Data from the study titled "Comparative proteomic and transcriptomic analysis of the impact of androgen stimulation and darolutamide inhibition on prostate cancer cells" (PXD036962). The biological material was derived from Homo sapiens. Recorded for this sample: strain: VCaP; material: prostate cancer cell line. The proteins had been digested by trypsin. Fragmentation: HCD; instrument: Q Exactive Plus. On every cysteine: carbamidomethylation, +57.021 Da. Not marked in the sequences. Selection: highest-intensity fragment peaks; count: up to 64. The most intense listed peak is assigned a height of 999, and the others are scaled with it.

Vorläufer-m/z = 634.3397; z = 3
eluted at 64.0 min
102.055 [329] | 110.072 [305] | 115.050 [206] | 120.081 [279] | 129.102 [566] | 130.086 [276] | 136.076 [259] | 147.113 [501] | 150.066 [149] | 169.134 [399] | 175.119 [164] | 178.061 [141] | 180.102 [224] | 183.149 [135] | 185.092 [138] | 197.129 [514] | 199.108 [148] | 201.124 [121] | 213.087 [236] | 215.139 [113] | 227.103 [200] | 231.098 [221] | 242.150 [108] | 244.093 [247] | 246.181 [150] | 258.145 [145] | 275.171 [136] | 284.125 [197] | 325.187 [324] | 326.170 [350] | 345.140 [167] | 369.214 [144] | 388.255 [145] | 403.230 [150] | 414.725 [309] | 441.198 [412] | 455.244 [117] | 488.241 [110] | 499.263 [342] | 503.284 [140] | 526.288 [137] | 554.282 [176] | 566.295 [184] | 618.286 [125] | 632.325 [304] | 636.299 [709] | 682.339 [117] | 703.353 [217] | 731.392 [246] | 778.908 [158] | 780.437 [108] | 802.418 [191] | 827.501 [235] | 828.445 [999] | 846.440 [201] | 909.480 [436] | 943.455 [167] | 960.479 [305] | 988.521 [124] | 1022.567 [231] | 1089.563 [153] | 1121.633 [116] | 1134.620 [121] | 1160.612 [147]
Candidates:
1. KNTEYPLNLPVEDIQK (prob. 0.99)
Modifications: none; Precursor mass error: +1.6 ppm; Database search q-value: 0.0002; From protein: MORC family CW-type zinc finger protein 3 (MORC3, Q14149); Residues whose order the peaks leave open: K1-Y5, P6-L7
Ions assigned:
* 102.055 = imm E
* 129.102 = y1-18
* 130.086 = y1-17
* 136.076 = imm Y
* 147.113 = y1
* 258.145 = y2-17
* 275.171 = y2
* 325.187 = internal-PLN
* 326.170 = internal-PVE
* 345.140 = internal-NTE
* 388.255 = y3
* 414.725 = y7(2+)
* 441.198 = internal-PVED
* 503.284 = y4
* 554.282 = internal-PVEDI
* 618.286 = b5-18
* 632.325 = y5
* 636.299 = b5
* 682.339 = internal-PVEDIQ
* 731.392 = y6
* 828.445 = y7
* 846.440 = b7
* 943.455 = b8-17
* 960.479 = b8